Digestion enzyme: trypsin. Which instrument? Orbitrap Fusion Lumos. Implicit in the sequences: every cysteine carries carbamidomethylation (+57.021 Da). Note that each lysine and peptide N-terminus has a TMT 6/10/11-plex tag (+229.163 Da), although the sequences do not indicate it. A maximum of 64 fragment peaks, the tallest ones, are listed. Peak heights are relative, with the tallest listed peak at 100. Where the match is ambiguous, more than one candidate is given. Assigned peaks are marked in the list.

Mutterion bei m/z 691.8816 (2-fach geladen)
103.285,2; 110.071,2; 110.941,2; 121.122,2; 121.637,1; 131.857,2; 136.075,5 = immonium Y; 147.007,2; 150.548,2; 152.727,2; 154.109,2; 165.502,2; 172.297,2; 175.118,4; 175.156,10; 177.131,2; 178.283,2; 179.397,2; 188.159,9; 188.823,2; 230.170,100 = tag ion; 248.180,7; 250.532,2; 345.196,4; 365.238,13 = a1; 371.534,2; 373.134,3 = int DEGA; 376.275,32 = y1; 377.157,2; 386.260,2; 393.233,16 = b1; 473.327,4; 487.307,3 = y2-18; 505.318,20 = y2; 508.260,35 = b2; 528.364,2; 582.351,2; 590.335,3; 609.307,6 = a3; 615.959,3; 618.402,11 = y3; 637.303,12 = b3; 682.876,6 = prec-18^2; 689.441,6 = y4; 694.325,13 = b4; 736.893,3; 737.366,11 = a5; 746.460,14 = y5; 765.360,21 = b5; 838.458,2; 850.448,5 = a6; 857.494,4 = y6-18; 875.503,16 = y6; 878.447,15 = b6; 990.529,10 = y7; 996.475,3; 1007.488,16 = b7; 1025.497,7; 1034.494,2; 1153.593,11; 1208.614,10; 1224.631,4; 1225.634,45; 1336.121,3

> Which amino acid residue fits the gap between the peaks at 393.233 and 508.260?
The spacing comes out at 115.027. That corresponds to aspartate (D), residue mass 115.027.

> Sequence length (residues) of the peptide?
The peptide has 8 residues.

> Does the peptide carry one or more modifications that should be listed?
Nope.

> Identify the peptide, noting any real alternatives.
YDEGAIEK, probability 99%